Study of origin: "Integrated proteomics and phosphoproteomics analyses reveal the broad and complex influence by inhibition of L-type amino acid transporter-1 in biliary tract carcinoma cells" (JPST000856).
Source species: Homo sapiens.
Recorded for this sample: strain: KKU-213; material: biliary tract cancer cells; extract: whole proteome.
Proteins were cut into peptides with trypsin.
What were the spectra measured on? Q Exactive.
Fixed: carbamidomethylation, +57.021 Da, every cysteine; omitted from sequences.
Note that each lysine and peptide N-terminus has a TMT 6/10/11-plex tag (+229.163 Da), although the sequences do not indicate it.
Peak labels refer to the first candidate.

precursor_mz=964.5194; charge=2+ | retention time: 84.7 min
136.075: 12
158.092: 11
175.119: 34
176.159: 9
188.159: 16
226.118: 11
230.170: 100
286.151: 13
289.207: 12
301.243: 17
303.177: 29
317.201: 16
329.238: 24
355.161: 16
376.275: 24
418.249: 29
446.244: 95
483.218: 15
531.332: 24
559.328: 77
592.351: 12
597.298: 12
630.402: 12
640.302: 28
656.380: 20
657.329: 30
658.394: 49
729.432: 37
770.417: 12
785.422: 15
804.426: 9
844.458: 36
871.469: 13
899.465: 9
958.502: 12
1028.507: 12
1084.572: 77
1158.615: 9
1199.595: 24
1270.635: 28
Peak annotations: 158.092 is y1-NH3, 175.119 is y1, 226.118 is int PAG, 230.170 is intact tag, 286.151 is y2-NH3, 289.207 is a1, 303.177 is y2, 317.201 is b1, 355.161 is int PAGE, 418.249 is a2, 446.244 is b2, 483.218 is int PAGEQ, 531.332 is a3, 559.328 is b3, 630.402 is a4, 640.302 is y6-NH3, 657.329 is y6, 658.394 is b4, 729.432 is b5, 770.417 is y7, 844.458 is b6, 871.469 is y8, 958.502 is b7, 1084.572 is y10, 1158.615 is b9, 1199.595 is y11, 1270.635 is y12
ID: SELVAN[Deamidated]NVTLPAGEQR [0.99]
Mods: deamidation on N6; Mass error: +1.5 ppm; Matched intensity: 82%; Cleavages seen: 12 of 15; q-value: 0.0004; Organism: Homo sapiens; Observed mass: 1927.024 Da; Stretches of unproven order: P11-E14